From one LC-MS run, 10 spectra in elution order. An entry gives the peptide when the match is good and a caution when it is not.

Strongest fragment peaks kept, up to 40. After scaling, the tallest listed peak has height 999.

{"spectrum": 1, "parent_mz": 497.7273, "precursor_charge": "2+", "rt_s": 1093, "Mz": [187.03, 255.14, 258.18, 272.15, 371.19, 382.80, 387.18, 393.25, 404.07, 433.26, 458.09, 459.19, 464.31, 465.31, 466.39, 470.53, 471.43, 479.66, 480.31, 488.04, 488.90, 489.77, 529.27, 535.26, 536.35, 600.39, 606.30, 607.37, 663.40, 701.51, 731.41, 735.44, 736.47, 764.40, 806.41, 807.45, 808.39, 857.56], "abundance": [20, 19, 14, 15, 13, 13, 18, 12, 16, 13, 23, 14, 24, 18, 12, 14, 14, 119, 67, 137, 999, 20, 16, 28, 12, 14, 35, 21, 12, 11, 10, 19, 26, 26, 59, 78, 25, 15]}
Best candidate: GEAEAAAMDK selected as M+2 (strong)
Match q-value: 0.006; Protein match: Flotillin (SAMN02745229_00320, A0A1M5QHN4); Residues the ladder does not order: G1-E2, A3-E4, A7-K10
Peak assignments: b2 187.03, b5 458.09, y4 464.31, prec-18^2 488.04, y5 535.26, y5 M+1 536.35, y6 606.30, y8 806.41

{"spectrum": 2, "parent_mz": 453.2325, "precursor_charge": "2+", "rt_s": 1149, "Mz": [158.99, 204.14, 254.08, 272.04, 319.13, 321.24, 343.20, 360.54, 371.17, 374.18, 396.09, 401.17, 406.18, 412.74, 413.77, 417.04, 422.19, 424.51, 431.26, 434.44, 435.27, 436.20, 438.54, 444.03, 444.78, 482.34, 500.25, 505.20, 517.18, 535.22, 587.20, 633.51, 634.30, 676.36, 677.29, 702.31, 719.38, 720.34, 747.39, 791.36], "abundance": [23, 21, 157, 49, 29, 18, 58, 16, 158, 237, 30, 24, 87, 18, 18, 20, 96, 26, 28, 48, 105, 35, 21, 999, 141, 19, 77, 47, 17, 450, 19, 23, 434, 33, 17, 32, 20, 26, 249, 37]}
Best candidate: GTLVESN(+0.98)GK (very strong)
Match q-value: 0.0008; Protein match: Asparagine--tRNA ligase (asnS, A0A1M6A1A2); Residues the ladder does not order: G1-T2, G8-K9
Peak assignments: b2 158.99, y2 204.14, b3-18 254.08, b3 272.04, y3 319.13, a4 343.20, b4 371.17, y7^2 374.18, y4 406.18, prec-18^2 444.03, b5 500.25, y5-18 517.18, y5 535.22, y6 634.30, b7 702.31, y7 747.39

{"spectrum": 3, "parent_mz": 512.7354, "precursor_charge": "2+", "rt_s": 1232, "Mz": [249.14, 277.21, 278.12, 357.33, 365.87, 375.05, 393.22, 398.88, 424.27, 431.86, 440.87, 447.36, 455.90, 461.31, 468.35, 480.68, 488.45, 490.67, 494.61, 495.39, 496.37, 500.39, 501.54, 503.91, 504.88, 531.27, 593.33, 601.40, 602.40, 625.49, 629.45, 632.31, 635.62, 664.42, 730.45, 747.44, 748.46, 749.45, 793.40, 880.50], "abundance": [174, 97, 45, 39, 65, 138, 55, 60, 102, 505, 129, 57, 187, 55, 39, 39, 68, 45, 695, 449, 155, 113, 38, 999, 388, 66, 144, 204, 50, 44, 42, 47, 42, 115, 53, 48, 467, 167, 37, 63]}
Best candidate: GSSEAVTDMK (very strong)
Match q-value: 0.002; Protein match: Basic membrane protein A (SAMN02745229_00491, A0A1M5T516); Residues the ladder does not order: G1-S2, M9-K10
Peak assignments: y3 393.22, y8-18^2 431.86, y8^2 440.87, prec-18^2 503.91, b6 531.27, y5 593.33, b7 632.31, y6 664.42, b8 747.44, y7 793.40, y8 880.50

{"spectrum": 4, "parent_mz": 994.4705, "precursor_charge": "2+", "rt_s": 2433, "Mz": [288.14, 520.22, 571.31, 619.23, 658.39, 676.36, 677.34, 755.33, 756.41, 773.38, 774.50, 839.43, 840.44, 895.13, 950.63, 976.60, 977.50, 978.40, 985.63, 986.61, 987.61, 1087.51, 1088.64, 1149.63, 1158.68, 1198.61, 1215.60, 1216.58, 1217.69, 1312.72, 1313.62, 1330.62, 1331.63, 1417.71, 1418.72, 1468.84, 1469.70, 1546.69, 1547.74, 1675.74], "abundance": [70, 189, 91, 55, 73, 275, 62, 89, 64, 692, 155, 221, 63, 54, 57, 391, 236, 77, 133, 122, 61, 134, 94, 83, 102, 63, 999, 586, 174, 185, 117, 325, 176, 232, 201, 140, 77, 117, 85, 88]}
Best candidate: KAIEESN(+0.98)GATFYGVGNSSR (very strong)
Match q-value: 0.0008; Protein match: ABC-type glycerol-3-phosphate transport system, substrate-binding protein (SAMN02745229_03482, A0A1M6DAI9); Residues the ladder does not order: K1-A2, T10-F11, G15-R19
Peak assignments: y5 520.22, b5 571.31, y6 619.23, y7 676.36, y7 M+1 677.34, b7-18 755.33, b7 773.38, b7 M+1 774.50, y8 839.43, y8 M+1 840.44, y17^2 895.13, prec-18^2 985.63, y10 1087.51, y10 M+1 1088.64, b11 1149.63, y11 1158.68, y12-17 1198.61, y12 1215.60, y12 M+1 1216.58, b12 1312.72, y13 1330.62, y13 M+1 1331.63, y14 1417.71, y14 M+1 1418.72, b14 1468.84, b14 M+1 1469.70, y15 1546.69, y15 M+1 1547.74, y16 1675.74

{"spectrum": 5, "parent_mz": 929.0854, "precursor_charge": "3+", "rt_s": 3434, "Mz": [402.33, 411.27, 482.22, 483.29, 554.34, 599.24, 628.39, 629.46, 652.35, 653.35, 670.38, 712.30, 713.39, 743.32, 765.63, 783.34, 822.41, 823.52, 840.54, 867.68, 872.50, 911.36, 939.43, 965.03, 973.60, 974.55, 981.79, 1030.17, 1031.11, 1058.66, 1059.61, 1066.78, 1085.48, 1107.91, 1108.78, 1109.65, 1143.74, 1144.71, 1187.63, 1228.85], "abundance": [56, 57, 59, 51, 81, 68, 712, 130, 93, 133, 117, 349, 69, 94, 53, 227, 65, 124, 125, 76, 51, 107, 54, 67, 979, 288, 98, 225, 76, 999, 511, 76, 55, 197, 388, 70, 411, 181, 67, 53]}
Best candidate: GNASGLAVGLPDGQMGN(+0.98)SEVGHMNMGAGR (very weak) or GNASGLAVGLPDGQMGNSEVGHMN(+0.98)MGAGR (very weak) or GNASGLAVGLPDGQ(+0.98)MGNSEVGHMNMGAGR (very weak)
Peak assignments for the leading candidate: b6-18 482.22, b7-17 554.34, b8-18 652.35, b8-17 653.35, b8 670.38, b10-18 822.41, b10-17 823.52, b10 840.54, y17^2 867.68, y19^2 973.60, y20^2 1030.17, y21^2 1058.66, y22^2 1107.91, y23^2 1143.74, y25^2 1228.85

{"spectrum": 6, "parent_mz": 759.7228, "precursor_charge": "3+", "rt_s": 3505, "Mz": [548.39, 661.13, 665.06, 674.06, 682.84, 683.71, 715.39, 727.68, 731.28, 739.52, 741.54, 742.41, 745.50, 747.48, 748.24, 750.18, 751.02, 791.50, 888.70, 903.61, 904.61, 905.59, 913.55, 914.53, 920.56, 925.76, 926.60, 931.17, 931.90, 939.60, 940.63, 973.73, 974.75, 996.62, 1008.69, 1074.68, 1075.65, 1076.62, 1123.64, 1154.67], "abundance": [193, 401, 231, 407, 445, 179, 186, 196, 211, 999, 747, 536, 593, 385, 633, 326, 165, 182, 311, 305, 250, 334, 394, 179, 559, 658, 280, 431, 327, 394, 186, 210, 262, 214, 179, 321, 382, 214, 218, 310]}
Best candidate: DIKDPETNPIGTGPYK(+43.01)FVSR (very weak)
Peak assignments: y12^2 682.84, y16^2 903.61, b8 913.55, b8 M+1 914.53, y7 939.60, y7 M+1 940.63, y8 996.62, b18^2 1008.69, b10 1123.64, y10 1154.67

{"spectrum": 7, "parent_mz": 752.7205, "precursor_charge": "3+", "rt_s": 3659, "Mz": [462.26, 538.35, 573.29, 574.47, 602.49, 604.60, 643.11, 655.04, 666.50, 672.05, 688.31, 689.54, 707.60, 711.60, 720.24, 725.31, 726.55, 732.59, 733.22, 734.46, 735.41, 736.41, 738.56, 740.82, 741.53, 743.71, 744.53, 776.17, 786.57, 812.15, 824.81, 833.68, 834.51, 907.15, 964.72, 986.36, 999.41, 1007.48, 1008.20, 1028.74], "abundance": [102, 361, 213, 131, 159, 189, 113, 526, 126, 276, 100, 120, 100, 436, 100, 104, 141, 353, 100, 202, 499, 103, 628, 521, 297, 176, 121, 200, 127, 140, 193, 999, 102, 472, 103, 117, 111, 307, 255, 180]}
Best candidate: ELSNFDEITK(+43.01)IHPGSAVEVK (strong)
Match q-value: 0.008; Protein match: Asparagine--tRNA ligase (asnS, A0A1M6A1A2); Residues the ladder does not order: E1-L2, S3-N4, K10-I11, G14-K20
Peak assignments: y9^2 462.26, b5-18 573.29, y11^2 604.60, y12^2 655.04, b6-18 688.31, y7 689.54, y13^2 711.60, y14^2 776.17, y8 786.57, y15^2 833.68, y16^2 907.15, y18^2 1007.48

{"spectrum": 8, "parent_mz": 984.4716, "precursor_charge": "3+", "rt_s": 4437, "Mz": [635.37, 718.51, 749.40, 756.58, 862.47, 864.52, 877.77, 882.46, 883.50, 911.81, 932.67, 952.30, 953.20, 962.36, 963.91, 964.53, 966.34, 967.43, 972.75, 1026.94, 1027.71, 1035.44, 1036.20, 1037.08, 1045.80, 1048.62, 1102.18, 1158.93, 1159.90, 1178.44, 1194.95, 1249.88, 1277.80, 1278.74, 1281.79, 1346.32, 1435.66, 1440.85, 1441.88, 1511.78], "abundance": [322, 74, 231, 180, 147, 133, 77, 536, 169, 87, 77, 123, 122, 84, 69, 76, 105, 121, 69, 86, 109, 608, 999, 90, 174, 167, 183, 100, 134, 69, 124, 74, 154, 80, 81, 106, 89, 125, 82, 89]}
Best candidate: LQAAAAADGLPDM(+15.99)AQAYN(+0.98)NWLNPYIDK (weak) or LQAAAAADGLPDM(+15.99)AQAYNN(+0.98)WLNPYIDK (weak)
Protein match: Multiple sugar transport system substrate-binding protein (SAMN02745229_01938, A0A1M5Z3V3)
Peak assignments for the leading candidate: y5 635.37, y6 749.40, b16^2 or y12^2 756.58, y7 862.47, b10-18 864.52, b10 882.46, b10 M+1 883.50, y17^2 1035.44, b20^2 1045.80, y8 1048.62, b21^2 1102.18, y20^2 1178.44, y10 1277.80, y10 M+1 1278.74, y11 or b15 1440.85, y12 or b16 1511.78

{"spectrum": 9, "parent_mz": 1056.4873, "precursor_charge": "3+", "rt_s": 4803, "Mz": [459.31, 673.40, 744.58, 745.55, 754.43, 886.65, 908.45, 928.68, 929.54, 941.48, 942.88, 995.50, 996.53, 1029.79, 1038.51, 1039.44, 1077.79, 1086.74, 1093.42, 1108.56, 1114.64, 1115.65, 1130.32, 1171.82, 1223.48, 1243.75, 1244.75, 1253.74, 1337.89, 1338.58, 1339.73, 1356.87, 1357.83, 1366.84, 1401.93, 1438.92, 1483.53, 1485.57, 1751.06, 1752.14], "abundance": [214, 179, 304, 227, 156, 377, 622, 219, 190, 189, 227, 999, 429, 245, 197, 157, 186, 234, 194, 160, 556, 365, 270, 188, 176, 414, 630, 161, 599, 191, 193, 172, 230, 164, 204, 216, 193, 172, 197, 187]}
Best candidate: NSYQWFLDEGLKEAFDDISPIEDYSGK selected as M+1 (moderate) or N(+0.98)SYQWFLDEGLKEAFDDISPIEDYSGK (very weak) or NSYQ(+0.98)WFLDEGLKEAFDDISPIEDYSGK (very weak)
Protein match: DNA-directed RNA polymerase subunit beta (rpoB, A0A1M5ZRY5)
Peak assignments for the leading candidate: y8 908.45, y9 995.50, y9 M+1 996.53, b17^2 1029.79, b18-18^2 1077.79, b18^2 1086.74, y10 1108.56, y20^2 1114.64, b19^2 1130.32, y11 or b10-17 1223.48, y22^2 1244.75, y23^2 1337.89, y12 1338.58, y12 M+1 1339.73, y24^2 1401.93, b24^2 1438.92, y25^2 1483.53, y13 1485.57

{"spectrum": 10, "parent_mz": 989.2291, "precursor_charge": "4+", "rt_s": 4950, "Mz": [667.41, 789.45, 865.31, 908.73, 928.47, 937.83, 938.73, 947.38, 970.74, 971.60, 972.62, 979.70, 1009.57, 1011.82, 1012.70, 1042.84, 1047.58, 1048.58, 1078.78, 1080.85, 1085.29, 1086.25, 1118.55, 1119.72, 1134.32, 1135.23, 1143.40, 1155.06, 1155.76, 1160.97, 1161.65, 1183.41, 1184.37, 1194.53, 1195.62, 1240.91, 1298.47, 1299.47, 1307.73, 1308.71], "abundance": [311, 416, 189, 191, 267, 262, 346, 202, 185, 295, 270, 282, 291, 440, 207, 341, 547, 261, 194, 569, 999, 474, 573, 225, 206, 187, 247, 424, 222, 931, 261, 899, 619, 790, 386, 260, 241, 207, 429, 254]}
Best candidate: DGTTVQLNVGEDEDDPVFFFSDLLIHLAAEQM(+15.99)DKK selected as M+1 (strong)
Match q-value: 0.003; Protein match: M18 family aminopeptidase (SAMN02745229_02352, A0A1M5ZKM1); Residues the ladder does not order: D1-V9, G10-E11, D12-E13, P16-V17, F19-A28, A29-K35
Peak assignments: y20^3 789.45, y7 865.31, b9 928.47, y24^3 947.38, y17^2 1011.82, y18^2 1085.29, y20^2 1183.41, y21^2 1240.91, y22^2 1298.47

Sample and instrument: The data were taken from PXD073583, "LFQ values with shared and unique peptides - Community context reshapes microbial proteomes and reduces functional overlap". Sample conditions: medium: YCFA medium. The protease used was trypsin. Fragmented by CID. The fragment scans are low resolution (about ±0.5 m/z).